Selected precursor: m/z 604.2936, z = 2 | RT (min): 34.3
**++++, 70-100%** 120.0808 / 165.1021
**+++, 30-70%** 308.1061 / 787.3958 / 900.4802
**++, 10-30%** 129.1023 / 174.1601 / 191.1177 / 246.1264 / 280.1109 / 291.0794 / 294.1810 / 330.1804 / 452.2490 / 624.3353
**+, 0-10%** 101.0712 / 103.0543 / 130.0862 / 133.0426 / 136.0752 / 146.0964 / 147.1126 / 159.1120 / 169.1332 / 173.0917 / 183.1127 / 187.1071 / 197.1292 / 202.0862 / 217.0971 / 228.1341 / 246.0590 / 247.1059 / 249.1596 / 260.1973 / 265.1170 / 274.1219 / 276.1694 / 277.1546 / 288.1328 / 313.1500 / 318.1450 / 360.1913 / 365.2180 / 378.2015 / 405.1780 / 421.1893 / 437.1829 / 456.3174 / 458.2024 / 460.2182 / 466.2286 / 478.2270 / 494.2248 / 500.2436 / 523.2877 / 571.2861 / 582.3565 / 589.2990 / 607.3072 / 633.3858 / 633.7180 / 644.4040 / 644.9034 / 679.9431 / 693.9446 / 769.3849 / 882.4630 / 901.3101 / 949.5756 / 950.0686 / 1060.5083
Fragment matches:
| m/z | ion |
|---|---|
| 147.1126 | y1 |
| 294.1810 | y2 |
| 365.2180 | y3 |
| 452.2490 | y4 |
| 523.2877 | y5 |
| 624.3353 | y6 |
| 787.3958 | y7 |
| 900.4802 | y8 |
| 1060.5083 | y9 |
| 308.1061 | b2 |
| 421.1893 | b3 |
| 129.1023 | y1-H2O |
| 130.0862 | y1-NH3 |
| 276.1694 | y2-H2O |
| 277.1546 | y2-NH3 |
| 607.3072 | y6-NH3 |
| 769.3849 | y7-H2O |
| 882.4630 | y8-H2O |
| 280.1109 | a2 |
| 173.0917 | int(TA) |
| 246.1264 | int(C[+57.0215]L-CO) |
| 247.1059 | int(YT-H2O) |
| 265.1170 | int(YT) |
| 274.1219 | int(C[+57.0215]L) |
| 360.1913 | int(LYT-H2O) |
| 378.2015 | int(LYT) |
| 437.1829 | int(C[+57.0215]LY) |
| 120.0808 | imm. F |
| 133.0426 | imm. C(cam) |
| 136.0752 | imm. Y |
Assignment: FC[+57.0215]LYTASAFK
Est. probability: 99%
Modified residues: carbamidomethylation on C2 | Matched intensity: 66% | Cleavages seen: 9 of 9 | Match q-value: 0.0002 | Residues whose order the peaks leave open: none

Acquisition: Origin (species): Toxoplasma gondii RH. About 2 billion tachyzoites given 150 µM biotin for 24 h, lysed in RIPA, streptavidin magnetic bead enrichment, on-bead trypsin digestion, C18 desalting; nano-UPLC C18 30-min gradient, Q Exactive DDA top-20 HCD, positive mode. Sample conditions: strain: RH Δku80 TATi; material: tachyzoites; treatment: biotin; dose: 150 µM; time: 24 h; medium: ED1 medium in human foreskin fibroblasts; extract: streptavidin pulldown. The peptides come from proteins digested with trypsin. The data come from Q Exactive.